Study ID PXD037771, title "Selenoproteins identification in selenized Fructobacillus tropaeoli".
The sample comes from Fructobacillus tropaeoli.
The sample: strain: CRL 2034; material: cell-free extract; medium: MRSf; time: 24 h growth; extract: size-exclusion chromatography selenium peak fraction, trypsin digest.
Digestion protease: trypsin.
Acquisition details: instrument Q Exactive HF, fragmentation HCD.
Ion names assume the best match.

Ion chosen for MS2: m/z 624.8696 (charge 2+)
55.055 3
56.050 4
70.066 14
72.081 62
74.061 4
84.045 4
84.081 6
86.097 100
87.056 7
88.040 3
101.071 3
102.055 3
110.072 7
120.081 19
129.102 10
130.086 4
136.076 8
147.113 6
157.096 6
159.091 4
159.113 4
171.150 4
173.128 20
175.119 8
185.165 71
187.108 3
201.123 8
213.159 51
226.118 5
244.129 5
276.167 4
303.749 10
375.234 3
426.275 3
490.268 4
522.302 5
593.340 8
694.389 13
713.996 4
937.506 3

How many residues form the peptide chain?
Number of residues: 12.

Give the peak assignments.
86.097 [Imm-L/I]; 185.165 [a(2)]; 72.081 [Imm-V]; 213.159 [b(2)]; 173.128 [int. VT-CO]; 120.081 [Imm-F]; 694.389 [y(6)]; 129.102 [int. VG-CO]; 175.119 [y(1)]; 201.123 [int. VT]; 593.340 [y(5)]; 157.096 [int. VG]; 522.302 [y(4)]; 226.118 [int. VGS-H2O]; 244.129 [int. VGS]; 276.167 [y(2)]; 74.061 [Imm-T]; 159.113 [int. SV-CO]; 375.234 [y(3)]; 187.108 [int. SV]; 937.506 [y(9)]

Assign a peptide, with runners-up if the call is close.
LVVGSVTAFVTR
Conf.: very high, 99%

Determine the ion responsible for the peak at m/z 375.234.
m/z 375.234 is y(3): the last 3 residues (VTR), charge 1+.

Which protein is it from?
Universal stress protein UspA (FTRO_0040140, A0A3F3HEM5), residues 124 to 135.